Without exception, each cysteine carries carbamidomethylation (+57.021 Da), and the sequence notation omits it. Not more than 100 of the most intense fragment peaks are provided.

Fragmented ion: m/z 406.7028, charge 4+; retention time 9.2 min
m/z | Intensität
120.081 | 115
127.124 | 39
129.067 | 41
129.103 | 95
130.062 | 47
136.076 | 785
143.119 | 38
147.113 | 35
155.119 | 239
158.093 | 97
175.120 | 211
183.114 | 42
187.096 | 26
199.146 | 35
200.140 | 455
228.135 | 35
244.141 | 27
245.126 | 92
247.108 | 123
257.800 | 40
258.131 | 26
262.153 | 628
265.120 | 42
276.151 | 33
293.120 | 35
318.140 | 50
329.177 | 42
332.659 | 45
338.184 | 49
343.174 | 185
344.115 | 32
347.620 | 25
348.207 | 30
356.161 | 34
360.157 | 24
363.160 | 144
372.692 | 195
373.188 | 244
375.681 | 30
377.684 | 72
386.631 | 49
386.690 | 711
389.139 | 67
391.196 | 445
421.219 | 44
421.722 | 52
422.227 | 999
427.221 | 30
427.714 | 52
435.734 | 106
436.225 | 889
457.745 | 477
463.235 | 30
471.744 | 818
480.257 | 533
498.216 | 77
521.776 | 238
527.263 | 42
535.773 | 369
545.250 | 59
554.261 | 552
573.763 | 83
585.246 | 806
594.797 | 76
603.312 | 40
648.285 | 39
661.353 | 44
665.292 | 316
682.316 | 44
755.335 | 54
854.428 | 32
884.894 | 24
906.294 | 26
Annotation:
- b7++, 436.225
- b8++, 471.744
- Y immonium, 136.076
- b6++, 386.690
- y2, 262.153
- y4, 554.261
- y3, 391.196
- b9++, 535.773
- y5-NH3, 665.292
- y3-H2O, 373.188
- y1, 175.120
- b5++, 343.174
- y1-NH3, 158.093
- y2-NH3, 245.126
- b6-H2O++, 377.684
- b7-NH3++, 427.714
- y5-H2O++, 332.659
- y5, 682.316
- b9-NH3++, 527.263
- b8-NH3++, 463.235
- b7-H2O++, 427.221
- y2-H2O, 244.141
- y3-H2O++, 187.096
- b6+++, 258.131
Leading candidate: RNREESVAQYESR (confidence 0.99)
Elemental formula: C65H106N24O25
Theoretical neutral mass: 1622.7761 Da
Backbone bonds with an ion: 8 of 12
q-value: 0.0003
Observed mass: 1622.782 Da
Residues the ladder does not order: R1-E5

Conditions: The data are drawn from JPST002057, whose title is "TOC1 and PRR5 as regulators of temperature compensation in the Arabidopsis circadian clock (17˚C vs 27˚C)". Sample origin: Arabidopsis thaliana. The protein sample was treated with trypsin for digestion. For these measurements the instrument was Orbitrap Exploris 480 and fragmentation was done by HCD.